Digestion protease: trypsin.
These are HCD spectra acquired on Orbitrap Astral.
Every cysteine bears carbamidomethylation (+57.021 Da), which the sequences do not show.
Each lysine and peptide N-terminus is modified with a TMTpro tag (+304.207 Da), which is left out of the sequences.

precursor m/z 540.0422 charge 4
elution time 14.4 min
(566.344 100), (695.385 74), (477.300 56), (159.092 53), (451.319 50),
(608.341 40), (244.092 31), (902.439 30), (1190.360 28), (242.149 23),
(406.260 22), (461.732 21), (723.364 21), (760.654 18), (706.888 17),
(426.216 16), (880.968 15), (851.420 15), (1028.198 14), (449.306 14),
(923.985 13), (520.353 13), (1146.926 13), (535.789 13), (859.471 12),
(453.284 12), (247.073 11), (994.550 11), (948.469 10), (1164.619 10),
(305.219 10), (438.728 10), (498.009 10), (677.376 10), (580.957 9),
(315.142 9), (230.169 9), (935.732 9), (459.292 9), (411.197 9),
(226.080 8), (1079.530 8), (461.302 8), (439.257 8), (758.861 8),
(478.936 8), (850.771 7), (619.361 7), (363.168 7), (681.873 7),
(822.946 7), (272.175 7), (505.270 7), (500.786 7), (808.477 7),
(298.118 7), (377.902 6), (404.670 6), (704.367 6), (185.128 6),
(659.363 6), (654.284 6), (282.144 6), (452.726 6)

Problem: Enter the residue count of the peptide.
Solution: Residues: 13.

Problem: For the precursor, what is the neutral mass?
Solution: Take the m/z, subtract 1.00728, multiply what remains by 4, and you get 2156.140 Da.

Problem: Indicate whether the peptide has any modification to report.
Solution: No, there is none to report.

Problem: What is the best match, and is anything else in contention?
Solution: TAMDQALQWLEDK
Probability: 0.99

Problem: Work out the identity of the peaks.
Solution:
y1+ 451.319
y2+ 566.344
y3+ 695.385
y4+ 808.477
y5+ 994.550
y12++++ 438.728
b1+ 406.260
b2+ 477.300
b3+ 608.341
b4+ 723.364
b5+ 851.420
y3-H2O+ 677.376
b2-H2O+ 459.292
a2+ 449.306
precursor-NH3++++ 535.789
int AL 185.128
int LQ 242.149
int DQ 244.092
int MD 247.073
int QW 315.142
imm(W) 159.092